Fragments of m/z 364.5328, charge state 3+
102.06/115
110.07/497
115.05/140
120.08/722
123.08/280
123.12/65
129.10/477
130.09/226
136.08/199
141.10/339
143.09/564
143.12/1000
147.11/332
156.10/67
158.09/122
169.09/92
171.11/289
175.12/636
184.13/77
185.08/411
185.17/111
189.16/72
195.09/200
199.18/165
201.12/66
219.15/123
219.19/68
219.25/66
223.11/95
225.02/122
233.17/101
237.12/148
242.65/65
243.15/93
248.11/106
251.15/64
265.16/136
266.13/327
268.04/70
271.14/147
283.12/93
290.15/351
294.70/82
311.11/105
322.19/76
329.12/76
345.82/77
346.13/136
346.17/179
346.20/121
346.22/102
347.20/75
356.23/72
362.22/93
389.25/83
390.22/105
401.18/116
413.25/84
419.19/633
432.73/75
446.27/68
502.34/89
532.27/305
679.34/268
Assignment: AVK[GG]FIEDR (confident)
Chemical formula: C48H78N14O15 | Calculated mass: 1090.5771 Da | Precursor error: -0.5 ppm | Explained intensity: 37% | Bond coverage: 6 of 7 | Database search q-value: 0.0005 | Source protein: N-alpha-acetyltransferase 25, NatB auxiliary subunit (NAA25, Q14CX7) | Neutral mass: 1090.577 Da | Residues the ladder does not order: A1-V2
Peak identities: 102.06 Imm-E, 120.08 Imm-F, 143.12 a2, 158.09 y1-NH3, 171.11 b2, 175.12 y1, 290.15 y2, 401.18 y3-H2O, 413.25 b3, 419.19 y3, 532.27 y4, 679.34 y5

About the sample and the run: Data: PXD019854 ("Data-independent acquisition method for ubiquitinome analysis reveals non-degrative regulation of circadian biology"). The biological source of the sample is Homo sapiens. Experimental condition: strain: U2OS; material: cells; treatment: MG132 (proteasome inhibitor); dose: 10 µM; time: 4 h; medium: DMEM with 10% fetal bovine serum; extract: diGly (K-ε-GG) antibody enrichment; fraction: pool P1. Digestion enzyme: trypsin. Recorded with HCD fragmentation (instrument: Q Exactive).